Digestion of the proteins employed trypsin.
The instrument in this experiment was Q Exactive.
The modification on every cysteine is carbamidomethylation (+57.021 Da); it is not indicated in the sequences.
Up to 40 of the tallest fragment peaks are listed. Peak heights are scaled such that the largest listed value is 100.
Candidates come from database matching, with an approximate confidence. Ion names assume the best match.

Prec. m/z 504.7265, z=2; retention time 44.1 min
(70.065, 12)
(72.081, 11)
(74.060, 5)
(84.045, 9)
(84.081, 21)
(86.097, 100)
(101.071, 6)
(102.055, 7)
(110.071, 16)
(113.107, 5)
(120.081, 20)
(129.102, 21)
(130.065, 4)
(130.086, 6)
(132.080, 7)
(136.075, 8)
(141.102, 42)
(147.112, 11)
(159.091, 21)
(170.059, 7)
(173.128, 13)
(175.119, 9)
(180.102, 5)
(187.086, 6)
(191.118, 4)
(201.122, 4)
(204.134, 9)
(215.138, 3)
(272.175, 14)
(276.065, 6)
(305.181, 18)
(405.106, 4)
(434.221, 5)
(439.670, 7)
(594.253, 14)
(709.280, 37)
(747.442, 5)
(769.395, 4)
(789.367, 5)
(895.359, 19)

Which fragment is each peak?
immonium T = 74.06, immonium E-H2O = 84.05, immonium K-NH3 = 84.08, immonium L/I = 86.10, immonium E = 102.06, y1-H2O = 129.10, y1-NH3 = 130.09, y1 = 147.11, immonium W = 159.09, y2 = 204.13, a2 = 272.18, internal-DC = 276.07, y3 = 305.18, internal-DCE = 405.11, y4 = 434.22, y7-NH3++ = 439.67, y5 = 594.25, y6 = 709.28, y7 = 895.36

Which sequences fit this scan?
{"IWDCETGK": "99%"}

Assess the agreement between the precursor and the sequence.
The m/z should be 504.7264 in theory, so the error is +0.2 ppm.

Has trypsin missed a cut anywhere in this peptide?
None present.

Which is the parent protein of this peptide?
Eukaryotic translation initiation factor 3 subunit I (MEDL_50343, A0A8S3U2L5), residues 78 to 85 (shared; other genes: 1).